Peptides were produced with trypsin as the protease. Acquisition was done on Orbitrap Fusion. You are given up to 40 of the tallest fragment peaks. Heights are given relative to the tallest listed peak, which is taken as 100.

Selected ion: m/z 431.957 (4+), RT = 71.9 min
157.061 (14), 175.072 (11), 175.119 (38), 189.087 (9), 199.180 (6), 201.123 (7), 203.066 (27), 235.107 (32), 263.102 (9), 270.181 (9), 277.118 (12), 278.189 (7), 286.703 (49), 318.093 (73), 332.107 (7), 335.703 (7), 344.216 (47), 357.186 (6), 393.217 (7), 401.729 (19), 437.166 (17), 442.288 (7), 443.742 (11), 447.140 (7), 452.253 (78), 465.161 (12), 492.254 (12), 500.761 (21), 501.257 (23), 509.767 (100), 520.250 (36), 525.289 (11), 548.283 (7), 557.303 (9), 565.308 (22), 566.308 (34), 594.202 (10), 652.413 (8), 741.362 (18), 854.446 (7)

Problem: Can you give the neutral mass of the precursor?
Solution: The expression (m/z − 1.00728) × 4 evaluates to 1723.799 Da.

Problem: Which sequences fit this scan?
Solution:
#1 SDDFELDTDDLKRR | 0.99

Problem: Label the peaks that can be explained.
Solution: 175.119 y1, 286.703 y4^2+, 344.216 y5^2+, 401.729 y6^2+, 452.253 y7^2+, 509.767 y8^2+, 566.308 y9^2+, 203.066 b2, 318.093 b3, 465.161 b4, 594.202 b5, 442.288 y3-NH3, 278.189 y4-NH3^2+, 335.703 y5-NH3^2+, 393.217 y6-NH3^2+, 443.742 y7-NH3^2+, 500.761 y8-H2O^2+, 501.257 y8-NH3^2+, 557.303 y9-H2O^2+, 175.072 a2, 437.166 a4, 235.107 int(DF-CO), 263.102 int(DF), 277.118 int(FE), 332.107 int(DTD)

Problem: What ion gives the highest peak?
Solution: m/z 509.767, ion y8^2+, the last 8 residues (DTDDLKRR), charge 2+.